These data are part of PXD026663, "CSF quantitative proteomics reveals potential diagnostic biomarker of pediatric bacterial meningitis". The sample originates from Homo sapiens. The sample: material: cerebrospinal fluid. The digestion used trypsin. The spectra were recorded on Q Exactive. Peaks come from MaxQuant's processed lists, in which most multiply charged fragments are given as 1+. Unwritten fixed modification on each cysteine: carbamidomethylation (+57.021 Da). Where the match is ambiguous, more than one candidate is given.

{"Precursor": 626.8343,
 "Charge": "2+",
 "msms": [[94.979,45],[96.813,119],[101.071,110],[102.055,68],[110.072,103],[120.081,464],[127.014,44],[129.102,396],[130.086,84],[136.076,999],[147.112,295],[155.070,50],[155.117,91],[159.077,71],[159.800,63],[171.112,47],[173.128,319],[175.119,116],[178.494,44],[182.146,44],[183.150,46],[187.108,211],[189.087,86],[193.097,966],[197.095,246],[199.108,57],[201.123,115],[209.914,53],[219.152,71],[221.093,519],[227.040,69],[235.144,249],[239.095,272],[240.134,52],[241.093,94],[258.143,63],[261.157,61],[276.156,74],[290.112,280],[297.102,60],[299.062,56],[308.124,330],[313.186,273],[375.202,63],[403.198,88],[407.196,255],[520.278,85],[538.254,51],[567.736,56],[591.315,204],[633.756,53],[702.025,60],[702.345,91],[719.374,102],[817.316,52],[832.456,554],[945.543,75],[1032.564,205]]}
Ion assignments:
136.076 → Y immonium
193.097 → a2
832.456 → y7
221.093 → b2
129.102 → y1-18
308.124 → b3
173.128 → SI-28 internal
147.112 → y1
290.112 → b3-18
313.186 → LQA internal
407.196 → y3
1032.564 → y9
591.315 → y5
201.123 → SI internal
101.071 → Q immonium
719.374 → y6
702.345 → y6-17
403.198 → b4-18
520.278 → y4
130.086 → y1-17
945.543 → y8
276.156 → y2
102.055 → E immonium
258.143 → y2-18
First choice: GYSILQAIMEK
Certainty: 99%
Chemical formula: C56H93N13O17S
Calculated monoisotopic mass: 1251.6533 Da
Mass error: +0.6 ppm
Matched intensity: 66%
Protein match: Glutamate receptor 4 (GRIA4, P48058)
Location: 163-173
Order not fixed by the main ion series: G1-Y2